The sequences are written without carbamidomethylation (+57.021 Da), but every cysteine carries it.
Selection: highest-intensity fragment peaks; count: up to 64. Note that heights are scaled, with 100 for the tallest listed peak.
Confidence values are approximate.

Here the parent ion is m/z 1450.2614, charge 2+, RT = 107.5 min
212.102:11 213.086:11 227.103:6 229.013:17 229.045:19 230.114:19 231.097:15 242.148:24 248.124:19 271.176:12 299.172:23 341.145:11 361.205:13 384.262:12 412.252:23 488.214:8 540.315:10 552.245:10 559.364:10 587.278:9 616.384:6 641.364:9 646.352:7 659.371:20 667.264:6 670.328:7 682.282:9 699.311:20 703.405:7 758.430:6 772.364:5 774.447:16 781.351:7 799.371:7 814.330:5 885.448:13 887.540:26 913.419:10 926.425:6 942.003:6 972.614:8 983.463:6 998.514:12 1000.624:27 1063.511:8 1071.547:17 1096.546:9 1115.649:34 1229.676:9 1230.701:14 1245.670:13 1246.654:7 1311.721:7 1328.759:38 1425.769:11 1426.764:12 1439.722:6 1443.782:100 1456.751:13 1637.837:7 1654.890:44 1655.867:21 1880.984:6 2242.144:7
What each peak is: {"y2 +QT": 248.124, "y3 +I": 361.205, "y7": 659.371, "y8 +V": 758.430, "y12": 1245.670, "y14 +PN": 1456.751, "b5": 559.364, "b6 +G": 616.384, "b7 +S": 703.405, "b8 +A": 774.447, "b9 +L": 887.540, "b10 +L": 1000.624, "b11 +D": 1115.649, "b12 +N": 1229.676, "b13 +V": 1328.759, "b14 +D": 1443.782, "b16 +PN": 1654.890, "b18 +PE": 1880.984, "b20 2+ +NF": 1071.547, "y2-H2O": 230.114, "y2-NH3": 231.097, "y7-H2O": 641.364, "y14-NH3": 1439.722, "b13-NH3": 1311.721, "b14-H2O": 1425.769, "b14-NH3": 1426.764, "b16-NH3": 1637.837, "int(PN)": 212.102, "int(DP)": 213.086, "int(PE)": 227.103, "int(IQ)": 242.148, "int(GAGI)": 299.172, "int(NPE)": 341.145, "int(PENF)": 488.214, "int(PNPEN)": 552.245, "int(PNPENF)": 699.311}
Interpretation: KLLGFGSALLDNVDPNPENFVGAGIIQT
Estimated confidence: 99%
Other contenders: n/a
Mass error: -1.5 ppm
Matched intensity: 69%
Cleavages seen: 16 of 27
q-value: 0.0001
Source protein: AP-2 complex subunit alpha-1 (AP2A1, O95782)
Protein positions: 907-934
Order not shown by the fragments: K1-F5, P15-N16, P17-E18, N19-F20, G22-I25, Q27-T28

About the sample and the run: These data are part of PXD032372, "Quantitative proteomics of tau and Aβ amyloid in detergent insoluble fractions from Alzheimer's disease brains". Biological source: Homo sapiens. Sample conditions: material: frontal cortex; clinical group: Alzheimer's disease. Digestion of the proteins employed Lys-N. Instrument: Orbitrap Eclipse (fragmentation by HCD).